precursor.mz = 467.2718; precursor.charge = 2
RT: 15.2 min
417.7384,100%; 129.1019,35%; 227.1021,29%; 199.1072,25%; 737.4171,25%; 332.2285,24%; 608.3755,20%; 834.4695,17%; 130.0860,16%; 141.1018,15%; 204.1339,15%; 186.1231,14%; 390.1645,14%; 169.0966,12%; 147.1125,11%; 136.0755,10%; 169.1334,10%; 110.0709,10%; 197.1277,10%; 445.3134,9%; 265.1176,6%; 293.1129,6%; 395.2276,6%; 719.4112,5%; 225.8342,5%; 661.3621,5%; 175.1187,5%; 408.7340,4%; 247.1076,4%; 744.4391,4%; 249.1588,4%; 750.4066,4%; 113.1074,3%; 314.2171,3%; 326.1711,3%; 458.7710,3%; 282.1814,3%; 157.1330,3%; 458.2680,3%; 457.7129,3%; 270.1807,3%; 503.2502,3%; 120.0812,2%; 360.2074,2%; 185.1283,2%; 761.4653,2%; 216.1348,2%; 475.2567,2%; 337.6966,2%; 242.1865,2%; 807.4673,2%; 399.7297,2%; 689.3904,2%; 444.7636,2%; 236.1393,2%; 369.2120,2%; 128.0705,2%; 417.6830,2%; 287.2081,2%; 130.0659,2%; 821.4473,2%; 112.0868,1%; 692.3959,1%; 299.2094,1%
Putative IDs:
* VPEYIK(cam)K, 75%
Peak labels: y1 = 147.1125, y2 = 332.2285, y3 = 445.3134, y4 = 608.3755, y5 = 737.4171, y5 2+ = 369.2120, y6 = 834.4695, y6 2+ = 417.7384, b2 = 197.1277, b3 = 326.1711, y1-H2O = 129.1019, y1-NH3 = 130.0860, y2-H2O = 314.2171, y5-H2O = 719.4112, y5-H2O 2+ = 360.2074, y6-H2O 2+ = 408.7340, a2 = 169.1334, p-H2O 2+ = 458.2680, int. PE-CO = 199.1072, int. PE = 227.1021, int. EY-CO = 265.1176, int. EY = 293.1129, int. IK(cam) = 299.2094, int. PEY = 390.1645, int. PEYI = 503.2502, imm Y = 136.0755, p-H2O 2+ isotope = 458.7710

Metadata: The sample comes from Homo sapiens. Conditions of this sample: strain: Expi293F; material: purified recombinant PBAF complex bound to acetylated nucleosome; treatment: DSS cross-linking with ADP-BeF3. Digestion of the proteins employed trypsin. Fragmentation was carried out by HCD, with Q Exactive as the instrument.